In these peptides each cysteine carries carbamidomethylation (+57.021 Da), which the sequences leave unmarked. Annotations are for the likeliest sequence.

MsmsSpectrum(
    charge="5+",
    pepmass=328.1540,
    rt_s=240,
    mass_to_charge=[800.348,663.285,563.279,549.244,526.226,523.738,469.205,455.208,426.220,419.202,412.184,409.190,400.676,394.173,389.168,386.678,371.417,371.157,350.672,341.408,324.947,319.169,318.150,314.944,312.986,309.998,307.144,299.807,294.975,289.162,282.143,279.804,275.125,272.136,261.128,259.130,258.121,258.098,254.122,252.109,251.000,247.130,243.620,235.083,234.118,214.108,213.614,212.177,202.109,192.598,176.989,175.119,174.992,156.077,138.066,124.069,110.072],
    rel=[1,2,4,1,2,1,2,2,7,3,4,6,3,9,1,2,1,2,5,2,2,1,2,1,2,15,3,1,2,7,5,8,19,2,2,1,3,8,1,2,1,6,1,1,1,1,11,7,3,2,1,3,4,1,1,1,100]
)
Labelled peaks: {"immonium H": 110.072, "b(2)^2": 138.066, "y(1)": 175.119, "y(3)^2": 213.614, "y(5)^3": 234.118, "a(2)": 247.130, "internal HN": 252.109, "y(2)-NH3": 272.136, "b(2)": 275.125, "y(6)^3": 279.804, "y(4)^2": 282.143, "y(2)": 289.162, "y(5)^2": 350.672, "internal HHN": 389.168, "b(3)-H2O": 394.173, "b(6)^2": 400.676, "y(9)^3": 409.190, "b(3)": 412.184, "y(6)^2": 419.202, "y(3)": 426.220, "b(7)^2": 469.205, "internal HHHN": 526.226, "b(4)": 549.244, "y(4)": 563.279, "b(5)": 663.285, "b(6)": 800.348}
Proposed peptide: HHHHNHHHHHNR (confidence 0.99)
Formula: C68H89N35O15 | Calculated monoisotopic mass: 1635.7277 Da | Precursor error: +3.6 ppm | Share of listed intensity explained: 73% | Backbone bonds with an ion: 10 of 11 | Organism: Homo sapiens | Neutral mass: 1635.734 Da

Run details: This sample is of Homo sapiens origin. Digest: trypsin. The experiment used HCD for fragmentation.